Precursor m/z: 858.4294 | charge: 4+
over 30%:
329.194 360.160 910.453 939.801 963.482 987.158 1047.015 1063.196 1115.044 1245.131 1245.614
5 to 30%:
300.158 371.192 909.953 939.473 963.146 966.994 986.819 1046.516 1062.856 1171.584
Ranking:
1) LMDLAAGNGVFLHC(cam)LPAHRGEEVTDAVLDGPR, 90%
Mods: carbamidomethylation on C14
Calculated mass: 3429.6922 Da
Precursor error: -1.1 ppm
Share of listed intensity explained: 89%
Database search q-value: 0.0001
Protein's organism: Caulobacter vibrioides
Measured neutral mass: 3429.688 Da
Ions assigned:
- 329.194: y3
- 1171.584: y11
- 909.953: y17(2+)
- 1046.516: y19(2+)
- 1115.044: y20(2+)
- 1245.131: y22(2+)
- 939.473: y26(3+)
- 963.146: y27(3+)
- 986.819: y28(3+)
- 1062.856: y30(3+)
- 360.160: b3
- 371.192: internal DLAA
- 910.453: y17(2+) M+1
- 939.801: y26(3+) M+1
- 963.482: y27(3+) M+1
- 987.158: y28(3+) M+1
- 1047.015: y19(2+) M+1
- 1063.196: y30(3+) M+1

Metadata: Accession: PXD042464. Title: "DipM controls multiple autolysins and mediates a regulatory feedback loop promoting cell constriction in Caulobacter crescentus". Species: Caulobacter vibrioides. Protease used: trypsin. Spectra from Q Exactive Plus, fragmentation method HCD.